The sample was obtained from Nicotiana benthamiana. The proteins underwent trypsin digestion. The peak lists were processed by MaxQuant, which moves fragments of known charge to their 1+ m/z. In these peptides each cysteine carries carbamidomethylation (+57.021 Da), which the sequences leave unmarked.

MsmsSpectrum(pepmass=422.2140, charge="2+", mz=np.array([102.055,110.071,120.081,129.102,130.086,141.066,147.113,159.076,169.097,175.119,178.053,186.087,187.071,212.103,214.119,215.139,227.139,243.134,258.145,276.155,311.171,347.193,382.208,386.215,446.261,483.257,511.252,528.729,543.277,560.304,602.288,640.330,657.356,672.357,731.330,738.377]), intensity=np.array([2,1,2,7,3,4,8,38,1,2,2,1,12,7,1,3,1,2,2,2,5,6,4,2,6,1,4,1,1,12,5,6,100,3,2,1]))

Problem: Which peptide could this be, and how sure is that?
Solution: DAPNVAEK (prob. 99%)

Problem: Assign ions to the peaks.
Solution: imm E = 102.055, y1-H2O+ = 129.102, y1-NH3+ = 130.086, y1+ = 147.113, a2+ = 159.076, int. AP = 169.097, b2+ = 187.071, int. PN = 212.103, int. NV = 214.119, y2-H2O+ = 258.145, y2+ = 276.155, int. PNV = 311.171, y3+ = 347.193, int. APNV = 382.208, y4+ = 446.261, int. PNVAE = 511.252, y5-NH3+ = 543.277, y5+ = 560.304, y6-NH3+ = 640.330, y6+ = 657.356